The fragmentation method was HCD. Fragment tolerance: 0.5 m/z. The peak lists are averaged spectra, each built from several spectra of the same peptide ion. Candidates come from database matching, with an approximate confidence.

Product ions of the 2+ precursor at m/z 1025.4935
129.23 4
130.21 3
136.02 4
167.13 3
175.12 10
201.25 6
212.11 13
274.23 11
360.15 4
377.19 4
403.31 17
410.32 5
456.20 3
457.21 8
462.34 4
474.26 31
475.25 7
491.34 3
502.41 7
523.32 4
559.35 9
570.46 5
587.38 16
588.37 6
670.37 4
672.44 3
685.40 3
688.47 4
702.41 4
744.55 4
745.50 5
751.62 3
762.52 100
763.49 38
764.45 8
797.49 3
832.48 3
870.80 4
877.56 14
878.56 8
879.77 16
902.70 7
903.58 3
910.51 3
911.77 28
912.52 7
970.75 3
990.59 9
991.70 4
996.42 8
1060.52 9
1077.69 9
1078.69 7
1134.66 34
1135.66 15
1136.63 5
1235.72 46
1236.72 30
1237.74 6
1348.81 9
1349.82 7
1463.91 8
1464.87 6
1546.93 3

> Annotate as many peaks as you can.
136.02 = imm(Y), 175.12 = y1+, 201.25 = a2+, 274.23 = y2+, 403.31 = y3+, 502.41 = y4+, 559.35 = a5+, 587.38 = b5+, 588.37 = b5+ iso1, 685.40 = b6-NH3+, 702.41 = b6+, 744.55 = y6-H2O+, 745.50 = y6-NH3+, 762.52 = y6+, 763.49 = y6+ iso1, 797.49 = b7-H2O+, 877.56 = y7+, 878.56 = y7+ iso1, 911.77 = y16++, 990.59 = y8+, 991.70 = y8+ iso1, 1060.52 = b10+, 1077.69 = y9+, 1078.69 = y9+ iso1, 1134.66 = y10+, 1135.66 = y10+ iso1, 1235.72 = y11+, 1236.72 = y11+ iso1, 1348.81 = y12+, 1349.82 = y12+ iso1, 1463.91 = y13+, 1464.87 = y13+ iso1

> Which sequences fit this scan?
DLPNM[+15.9949]DITGSLDPYVEVR, 0.99

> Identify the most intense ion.
Ion y6+ is the peak at m/z 762.52: the last 6 residues (PYVEVR), charge 1+.